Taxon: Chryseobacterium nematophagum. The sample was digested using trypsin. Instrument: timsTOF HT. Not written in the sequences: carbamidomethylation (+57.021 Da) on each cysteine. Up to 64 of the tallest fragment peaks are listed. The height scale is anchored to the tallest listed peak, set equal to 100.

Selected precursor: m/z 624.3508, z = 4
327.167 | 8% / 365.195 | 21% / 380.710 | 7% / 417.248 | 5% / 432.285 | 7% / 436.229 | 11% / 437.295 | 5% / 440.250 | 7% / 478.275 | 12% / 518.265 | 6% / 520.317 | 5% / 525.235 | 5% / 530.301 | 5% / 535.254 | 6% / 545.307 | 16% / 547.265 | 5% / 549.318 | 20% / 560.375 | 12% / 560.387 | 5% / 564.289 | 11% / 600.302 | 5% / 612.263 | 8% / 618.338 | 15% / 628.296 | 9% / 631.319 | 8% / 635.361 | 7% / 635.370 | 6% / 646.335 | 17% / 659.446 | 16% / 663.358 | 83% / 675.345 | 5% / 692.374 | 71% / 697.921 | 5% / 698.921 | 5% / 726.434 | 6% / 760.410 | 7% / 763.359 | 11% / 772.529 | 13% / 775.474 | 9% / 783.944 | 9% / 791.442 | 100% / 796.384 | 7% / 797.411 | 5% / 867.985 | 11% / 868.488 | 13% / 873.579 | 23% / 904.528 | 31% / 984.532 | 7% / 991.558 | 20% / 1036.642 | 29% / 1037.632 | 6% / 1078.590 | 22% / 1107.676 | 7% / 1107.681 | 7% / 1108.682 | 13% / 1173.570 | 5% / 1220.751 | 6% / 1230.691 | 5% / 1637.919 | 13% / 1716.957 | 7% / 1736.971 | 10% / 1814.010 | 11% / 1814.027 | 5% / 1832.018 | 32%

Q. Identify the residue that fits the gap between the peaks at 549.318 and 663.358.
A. Between the peaks lies a gap of 114.040, matching asparagine (N), for which the residue mass is 114.043.

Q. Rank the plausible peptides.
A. VQHIANPPADGSSIAYTLVKVVSK [0.99]

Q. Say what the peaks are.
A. b6 (663.358), y18 (1832.018), y9 (1036.642), y8 (873.579), b3 (365.195), b5 (549.318), b6-NH3 (646.335), y6 (659.446), y17^2+i (868.488), y16 (1637.919), y7 (772.529), b4 (478.275), y5 (560.375), y17^2 (867.985), int(HIAN) (436.229), y18-H2O (1814.010), y15^2 (783.944), y4 (432.285), a6 (635.361), b7^2 (380.710), y17-H2O (1716.957), y10 (1107.676), b7 (760.410), y14^2 (726.434), y11 (1220.751), int(PPADGS) (525.235), y8^2 (437.295), y13^2 (697.921)

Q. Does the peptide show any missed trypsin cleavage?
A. The sequence shows 1: after K20.